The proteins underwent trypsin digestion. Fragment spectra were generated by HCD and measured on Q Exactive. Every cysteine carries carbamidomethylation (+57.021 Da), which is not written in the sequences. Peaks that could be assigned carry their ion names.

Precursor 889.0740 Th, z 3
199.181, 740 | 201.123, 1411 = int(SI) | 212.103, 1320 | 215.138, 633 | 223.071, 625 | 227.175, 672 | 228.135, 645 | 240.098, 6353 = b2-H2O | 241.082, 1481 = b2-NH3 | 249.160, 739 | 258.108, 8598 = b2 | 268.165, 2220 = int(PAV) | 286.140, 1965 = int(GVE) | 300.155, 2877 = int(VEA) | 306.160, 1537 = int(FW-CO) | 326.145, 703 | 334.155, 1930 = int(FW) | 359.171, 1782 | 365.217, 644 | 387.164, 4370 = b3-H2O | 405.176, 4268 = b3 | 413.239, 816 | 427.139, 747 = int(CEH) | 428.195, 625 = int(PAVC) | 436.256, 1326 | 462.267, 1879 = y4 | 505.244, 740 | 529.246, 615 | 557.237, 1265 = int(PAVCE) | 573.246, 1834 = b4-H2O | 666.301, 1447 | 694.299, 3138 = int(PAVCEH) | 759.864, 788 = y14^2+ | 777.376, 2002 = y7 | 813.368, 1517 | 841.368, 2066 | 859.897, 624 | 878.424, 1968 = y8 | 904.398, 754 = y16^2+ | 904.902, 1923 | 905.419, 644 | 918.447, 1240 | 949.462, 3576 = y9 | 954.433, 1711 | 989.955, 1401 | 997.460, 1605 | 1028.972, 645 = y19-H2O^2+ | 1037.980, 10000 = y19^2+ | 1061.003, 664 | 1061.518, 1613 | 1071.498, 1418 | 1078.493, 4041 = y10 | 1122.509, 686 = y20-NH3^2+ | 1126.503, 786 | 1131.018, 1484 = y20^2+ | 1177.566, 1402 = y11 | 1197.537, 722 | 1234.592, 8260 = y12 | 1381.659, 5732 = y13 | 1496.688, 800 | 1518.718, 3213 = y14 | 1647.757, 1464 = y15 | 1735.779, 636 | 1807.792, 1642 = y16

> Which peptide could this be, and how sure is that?
EQFWPAVCEHFGVEATGEESSIR
Estimated probability: 99%
Next best: nothing close

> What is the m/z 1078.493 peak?
It is y10 at m/z 1078.493: the last 10 residues (EATGEESSIR), charge 1+.

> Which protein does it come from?
NADPH--cytochrome P450 reductase (POR, P16435), residues 221 to 243.

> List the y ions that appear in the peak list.
y4, y7, y8, y9, y10, y11, y12, y13, y14, y15, y16, y19 and y20.

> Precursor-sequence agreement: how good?
That is an error of +3.3 ppm, since the calculated m/z is 889.0711.